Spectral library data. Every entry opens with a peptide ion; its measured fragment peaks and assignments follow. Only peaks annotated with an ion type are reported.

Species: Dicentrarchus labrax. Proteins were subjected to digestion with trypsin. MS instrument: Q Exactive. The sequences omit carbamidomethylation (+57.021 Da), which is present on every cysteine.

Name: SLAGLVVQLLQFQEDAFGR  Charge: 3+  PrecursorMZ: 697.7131
171.1138	15	int(GL)
173.1288	100	a2
175.1192	27	y1
201.1232	48	b2
228.1346	32	int(VQ)
232.1407	22	y2
242.1501	35	int(QL)
379.2087	19	y3
414.2709	18	a5
442.2668	20	b5
450.2459	62	y4
565.2731	26	y5
694.3154	47	y6
822.3757	21	y7
969.4427	84	y8
1097.5021	44	y9
1210.5867	37	y10
Estimated confidence: almost certain

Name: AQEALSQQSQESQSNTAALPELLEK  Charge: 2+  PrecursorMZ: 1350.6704
200.1029	8	b2
216.0976	5	int(SQ)
227.1026	7	int(PE)
258.1086	3	int(QE)
258.1445	4	y2-H2O
276.1555	6	y2
329.1460	9	b3
340.1863	16	int(LPE)
389.2390	12	y3
400.1813	11	b4
453.2723	5	int(LPEL)
502.3234	16	y4
513.2655	6	b5
582.3162	7	int(PELLE)
728.3549	9	b7
728.4183	100	y6
839.3881	4	b8-NH3
841.5032	21	y7
912.5374	16	y8
983.5775	10	y9
1285.6962	11	y12
1500.7882	9	y14
1844.9156	8	y17
1955.9441	4	y18-NH3
Estimated confidence: almost certain

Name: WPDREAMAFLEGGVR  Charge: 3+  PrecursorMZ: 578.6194
120.0810	79	immonium F
129.1023	16	int(GV-CO)
157.0971	5	int(GV)
157.1081	2	y1-H2O
158.0914	5	y1-NH3
159.0916	85	immonium W
175.1189	26	y1
191.1179	6	int(AF-CO)
214.1184	2	int(GGV)
215.1390	7	int(LE-CO)
219.1129	3	int(AF)
233.1647	10	int(FL-CO)
243.1337	5	int(LE)
244.0927	3	int(EGG)
257.1608	4	y2-NH3
261.1599	4	int(FL)
274.1870	2	y2
314.1820	3	y3-NH3
331.2087	8	y3
334.1454	3	b5-NH3++
343.1611	2	int(EGGV)
369.1881	3	int(PDR)
369.6638	4	b6-NH3++
371.2038	8	y4-NH3
388.2298	84	y4
435.1848	2	b7-NH3++
443.6982	2	b7++
470.7023	3	b8-NH3++
479.2158	2	b8++
499.2622	11	y5-H2O
500.2435	4	y5-NH3
517.2728	100	y5
544.2390	2	b9-NH3++
569.2681	5	int(PDREA)
630.3562	71	y6
659.8380	2	y12-NH3++
667.2833	4	b5-NH3
668.3447	13	y12++
700.3079	8	int(PDREAM)
717.3415	2	y13-NH3++
725.8567	5	y13++
726.3599	5	y13++ M+1
727.3521	3	a6
738.3204	12	b6-NH3
755.3470	8	b6
765.3791	3	y14-H2O++
774.3845	63	y14++
777.4245	36	y7
848.4616	21	y8
858.3923	3	a7
869.3603	11	b7-NH3
886.3871	12	b7
929.4273	17	a8
940.3979	20	b8-NH3
957.4239	29	b8
979.5012	5	y9
1050.5406	4	y10
1076.4941	13	a9
1087.4659	12	b9-NH3
1104.4923	21	b9
1179.5885	3	y11
Estimated confidence: almost certain

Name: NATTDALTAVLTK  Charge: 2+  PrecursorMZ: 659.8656
129.1023	36	y1-H2O
130.0863	23	y1-NH3
147.1127	29	y1
158.0923	100	a2
169.0604	10	b2-NH3
186.0873	69	b2
248.1603	36	y2
269.1239	24	b3-H2O
270.1080	8	b3-NH3
272.1602	9	int(TAV)
287.1350	13	b3
288.1175	8	int(TDA)
361.2442	38	y3
370.1718	11	b4-H2O
385.2447	9	int(LTAV)
389.1669	8	int(ATTD)
460.3129	15	y4
531.3507	24	y5
632.3968	43	y6
745.4835	25	y7
816.5151	25	y8
931.5445	42	y9
1032.5917	34	y10
1133.6420	28	y11
Estimated confidence: almost certain